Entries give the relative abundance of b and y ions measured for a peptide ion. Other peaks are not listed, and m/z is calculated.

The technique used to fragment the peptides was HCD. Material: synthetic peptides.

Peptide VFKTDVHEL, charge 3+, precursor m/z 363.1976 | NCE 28
(132.102, 11) y1
(247.144, 3) b2
(261.145, 4) y2
(398.203, 45) y3
(414.224, 3) b7(2+)
(421.224, 40) y7(2+)
(494.759, 47) y8(2+)
(497.272, 30) y4
(591.314, 8) b5
(612.299, 15) y5
(690.382, 3) b6
(713.346, 100) y6
(841.441, 13) y7

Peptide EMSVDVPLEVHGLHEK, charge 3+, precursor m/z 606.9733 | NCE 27
(147.113, 1) y1
(261.090, 7) b2
(276.155, 1) y2
(348.122, 2) b3
(413.214, 2) y3
(474.749, 2) y8(2+)
(531.291, 2) y9(2+)
(579.817, 100) y10(2+)
(583.320, 4) y5
(629.351, 20) y11(2+)
(686.865, 55) y12(2+)
(720.379, 5) y6
(736.399, 9) y13(2+)
(779.915, 24) y14(2+)
(819.447, 3) y7
(948.490, 3) y8
(1061.574, 2) y9
(1158.627, 10) y10

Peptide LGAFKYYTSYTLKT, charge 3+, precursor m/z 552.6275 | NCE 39
(120.066, 16) y1
(171.113, 78) b2
(242.150, 30) b3
(248.160, 100) y2
(361.245, 18) y3
(389.218, 7) b4
(462.292, 24) y4
(517.313, 5) b5
(625.356, 11) y5
(634.332, 3) y10(2+)
(680.377, 17) b6
(712.388, 14) y6
(813.435, 10) y7
(843.440, 7) b7
(944.488, 3) b8
(976.499, 9) y8
(1031.520, 4) b9
(1139.562, 10) y9
(1267.657, 2) y10

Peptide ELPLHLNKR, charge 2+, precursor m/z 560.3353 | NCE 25
(175.119, 4) y1
(243.134, 5) b2
(334.204, 5) y5(2+)
(340.187, 2) b3
(417.257, 2) y3
(439.272, 100) y7(2+)
(495.814, 9) y8(2+)
(530.341, 5) y4
(590.330, 1) b5
(667.400, 7) y5
(703.414, 1) b6
(780.484, 2) y6
(877.537, 12) y7

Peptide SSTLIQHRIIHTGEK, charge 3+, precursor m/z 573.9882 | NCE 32
(147.113, 17) y1
(175.071, 19) b2
(276.119, 6) b3
(276.155, 4) y2
(333.177, 12) y3
(389.203, 5) b4
(434.225, 20) y4
(545.809, 23) y9(2+)
(571.283, 15) y5
(609.839, 45) y10(2+)
(666.381, 100) y11(2+)
(684.367, 5) y6
(722.923, 80) y12(2+)
(773.447, 88) y13(2+)
(787.426, 5) b14(2+)
(816.963, 19) y14(2+)
(1090.612, 5) y9

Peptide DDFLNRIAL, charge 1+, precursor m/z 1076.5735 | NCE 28
(378.130, 6) b3
(472.324, 1) y4
(491.214, 4) b4
(586.367, 1) y5
(605.257, 1) b5
(699.451, 1) y6
(761.358, 12) b6
(846.520, 100) y7
(874.442, 4) b7
(945.479, 7) b8
(961.547, 47) y8

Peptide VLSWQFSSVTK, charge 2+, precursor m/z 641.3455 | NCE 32
(147.113, 12) y1
(213.160, 49) b2
(248.160, 21) y2
(300.192, 18) b3
(347.229, 6) y3
(434.261, 16) y4
(491.753, 4) y8(2+)
(521.293, 34) y5
(668.361, 63) y6
(796.420, 52) y7
(982.499, 31) y8
(1069.531, 100) y9
(1182.615, 11) y10

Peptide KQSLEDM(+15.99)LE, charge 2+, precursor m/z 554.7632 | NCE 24
(148.060, 83) y1
(257.161, 5) b2
(261.145, 60) y2
(344.193, 6) b3
(351.177, 5) b6(2+)
(408.180, 8) y3
(424.695, 79) b7(2+)
(457.277, 17) b4
(481.237, 20) b8(2+)
(523.207, 9) y4
(586.320, 22) b5
(652.249, 6) y5
(701.346, 20) b6
(765.333, 3) y6
(848.382, 100) b7
(852.366, 4) y7
(961.466, 56) b8

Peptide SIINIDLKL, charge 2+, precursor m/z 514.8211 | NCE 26
(132.102, 6) y1
(201.123, 45) b2
(260.197, 10) y2
(314.207, 7) b3
(373.281, 9) y3
(414.763, 16) y7(2+)
(428.250, 4) b4
(488.308, 12) y4
(541.334, 5) b5
(601.392, 14) y5
(656.361, 3) b6
(715.435, 46) y6
(769.445, 3) b7
(828.519, 100) y7